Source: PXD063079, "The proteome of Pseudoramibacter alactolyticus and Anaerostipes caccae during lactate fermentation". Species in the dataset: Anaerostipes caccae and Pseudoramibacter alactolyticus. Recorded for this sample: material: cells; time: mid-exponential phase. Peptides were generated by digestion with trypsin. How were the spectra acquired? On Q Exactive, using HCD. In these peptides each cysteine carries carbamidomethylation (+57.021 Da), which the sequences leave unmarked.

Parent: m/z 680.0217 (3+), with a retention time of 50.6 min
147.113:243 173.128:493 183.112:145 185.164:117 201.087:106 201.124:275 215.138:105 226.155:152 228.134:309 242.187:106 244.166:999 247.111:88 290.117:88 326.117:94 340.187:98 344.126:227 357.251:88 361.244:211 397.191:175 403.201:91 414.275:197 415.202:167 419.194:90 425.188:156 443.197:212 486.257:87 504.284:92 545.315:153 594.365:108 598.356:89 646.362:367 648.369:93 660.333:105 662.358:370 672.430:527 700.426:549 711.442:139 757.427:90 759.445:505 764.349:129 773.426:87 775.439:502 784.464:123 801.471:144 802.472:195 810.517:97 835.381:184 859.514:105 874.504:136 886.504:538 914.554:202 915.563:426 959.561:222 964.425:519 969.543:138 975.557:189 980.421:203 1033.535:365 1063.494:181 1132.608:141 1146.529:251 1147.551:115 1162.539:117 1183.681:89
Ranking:
1) LKDEYDAEVTVLTM(ox)GLPK, very strong, 99%
Elemental formula: C90H148N20O31S | Calculated monoisotopic mass: 2037.0340 Da | Precursor error: +4.5 ppm | Matched intensity: 37% | Cleavages seen: 13 of 17 | Source protein: Electron transfer flavoprotein small subunit (ANACAC_00252, B0M9N0) | Location: 48-65 | Precursor neutral mass: 2037.043 Da | Residues the ladder does not order: L1-K2, D3-E4, Y5-D6, T13-M14
Peak identities: 244.166 y2; 964.425 b8; 775.439 y7; 662.358 y6; 1146.529 b10-18; 147.113 y1; 414.275 y4; 975.557 y9; 835.381 b7; 1063.494 b9; 415.202 internal M(ox)GLP; 226.155 y2-18; 711.442 y7-64; 874.504 y8; 764.349 b6; 242.187 b2; 340.187 b3-17; 419.194 internal LTM(ox)G; 757.427 y7-18; 598.356 y6-64; 357.251 y3; 486.257 b4
Likely co-fragmented peptide: GGIVM(ox)WPLEITK, 2+, precursor 680.37. Ions: 228.134 b3; 361.244 y3; 700.426 y6; 886.504 y7; 1033.535 y8; 1132.608 y9